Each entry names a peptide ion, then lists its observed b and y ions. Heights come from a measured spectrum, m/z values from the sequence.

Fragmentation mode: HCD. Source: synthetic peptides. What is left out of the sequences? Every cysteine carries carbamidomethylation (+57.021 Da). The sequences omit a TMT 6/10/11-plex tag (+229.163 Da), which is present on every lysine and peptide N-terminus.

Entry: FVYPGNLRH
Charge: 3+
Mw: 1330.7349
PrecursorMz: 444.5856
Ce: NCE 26
mz: [156.077,347.193,377.239,425.262,476.307,539.305,588.840,596.326,639.370,693.379,793.445]
int: [11,51,17,6,100,17,9,43,69,69,5]
ion: ["y1","y6 2+","b1","y3","b2","y4","b8 2+","y5","b3","y6","b5"]

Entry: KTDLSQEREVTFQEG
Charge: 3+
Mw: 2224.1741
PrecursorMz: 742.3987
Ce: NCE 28
mz: [205.082,333.140,402.255,458.797,502.313,773.435,822.970,873.494,947.028,1011.057,1422.686]
int: [8,15,100,8,8,15,23,23,38,46,15]
ion: ["y2","y3","b3 2+","b4 2+","b5 2+","b9 2+","b10 2+","b11 2+","b12 2+","b13 2+","y12"]

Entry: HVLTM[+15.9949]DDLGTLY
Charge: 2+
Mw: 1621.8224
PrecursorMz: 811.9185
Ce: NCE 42
mz: [182.081,295.165,367.229,466.298,471.749,529.263,579.382,614.316,680.429,827.465,942.492,1057.519,1227.624]
int: [7,6,72,100,16,40,85,1,29,2,3,17,1]
ion: ["y1","y2","b1","b2","b6 2+","b7 2+","b3","b9 2+","b4","b5","b6","b7","b9"]

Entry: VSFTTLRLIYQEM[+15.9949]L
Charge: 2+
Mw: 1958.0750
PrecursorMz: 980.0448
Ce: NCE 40
mz: [132.102,279.137,329.239,416.271,517.813,563.339,574.355,630.898,664.387,712.429,765.434,776.458,840.980,878.518]
int: [6,11,100,53,44,28,19,18,38,16,74,40,31,32]
ion: ["y1","y2","b1","b2","b7 2+","b3","b8 2+","b9 2+","b4","b10 2+","b5","b11 2+","b12 2+","b6"]

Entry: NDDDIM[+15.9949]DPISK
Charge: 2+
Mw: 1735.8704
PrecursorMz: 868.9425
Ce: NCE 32
mz: [344.213,376.276,459.240,463.308,574.267,576.392,673.445,689.294,788.472,802.378,935.507,949.413,1048.591,1064.440,1163.618,1274.577,1278.645]
int: [6,16,14,19,20,2,100,35,7,10,2,2,3,20,3,2,3]
ion: ["b1","y1","b2","y2","b3","y3","y4","b4","y5","b5","y6","b6","y7","b7","y8","b9","y9"]

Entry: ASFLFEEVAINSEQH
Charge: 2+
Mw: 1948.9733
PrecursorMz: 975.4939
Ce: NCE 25
mz: [156.077,284.135,301.207,388.239,413.178,500.210,535.308,614.253,648.392,727.337,795.460,798.374,897.442,924.503,1026.485,1053.545,1152.614,1223.651,1302.596,1336.735,1450.778,1537.810,1649.781,1666.853,1794.911]
int: [100,32,7,7,17,28,10,58,18,27,22,26,10,24,8,33,53,55,14,46,21,6,7,18,22]
ion: ["y1","y2","b1","b2","y3","y4","b3","y5","b4","y6","b5","y7","y8","b6","y9","b7","b8","b9","y11","b10","b11","b12","y14","b13","b14"]

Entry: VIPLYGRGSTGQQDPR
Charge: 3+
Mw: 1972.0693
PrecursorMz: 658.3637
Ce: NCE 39
mz: [175.119,272.172,329.239,442.323,652.460,851.460]
int: [17,100,20,13,2,12]
ion: ["y1","y2","b1","b2","b4","b14 2+"]

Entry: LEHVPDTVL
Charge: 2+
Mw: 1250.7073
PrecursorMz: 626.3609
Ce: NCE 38
mz: [132.102,231.170,343.254,354.716,403.242,460.756,472.297,511.279,544.298,609.356,708.424,920.504]
int: [1,4,7,14,2,13,34,5,4,100,67,3]
ion: ["y1","y2","b1","b4 2+","b5 2+","b6 2+","b2","b7 2+","y5","b3","b4","b6"]

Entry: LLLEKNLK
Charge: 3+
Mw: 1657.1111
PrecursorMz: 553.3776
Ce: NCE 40
mz: [343.254,376.276,456.338,480.834,489.360,528.365,545.355,569.422,585.387,601.897,603.403,641.929,658.439,698.465,960.661,1089.703,1202.787]
int: [100,57,64,25,20,6,23,23,66,33,31,9,50,26,7,5,4]
ion: ["b1","y1","b2","y4 2+","y2","b5 2+","y5 2+","b3","b6 2+","y6 2+","y3","b7 2+","y7 2+","b4","y4","y5","y6"]

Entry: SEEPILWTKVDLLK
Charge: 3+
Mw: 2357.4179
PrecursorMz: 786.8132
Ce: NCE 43
mz: [317.202,376.276,446.245,489.360,575.287,587.402,602.444,637.926,672.340,717.471,730.966,771.950,785.424,787.508,816.539,821.484,878.998,892.576,898.508,935.540,957.097,992.082,1084.588,1173.797,1185.635,1274.845,1460.924]
int: [35,81,71,34,100,6,62,10,31,28,13,10,48,17,18,3,29,10,36,4,2,2,7,4,4,5,2]
ion: ["b1","y1","b2","y2","b3","y6 2+","y3","y7 2+","b4","y4","y8 2+","b9 2+","b5","y9 2+","y5","b10 2+","b11 2+","y11 2+","b6","b12 2+","y12 2+","b13 2+","b7","y6","b8","y7","y8"]

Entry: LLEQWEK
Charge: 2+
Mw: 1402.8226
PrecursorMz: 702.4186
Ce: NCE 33
mz: [343.254,376.276,456.338,505.318,585.381,691.398,713.440,819.456,899.519,948.499,1028.561,1061.583]
int: [100,72,53,40,68,58,52,41,13,35,20,41]
ion: ["b1","y1","b2","y2","b3","y3","b4","y4","b5","y5","b6","y6"]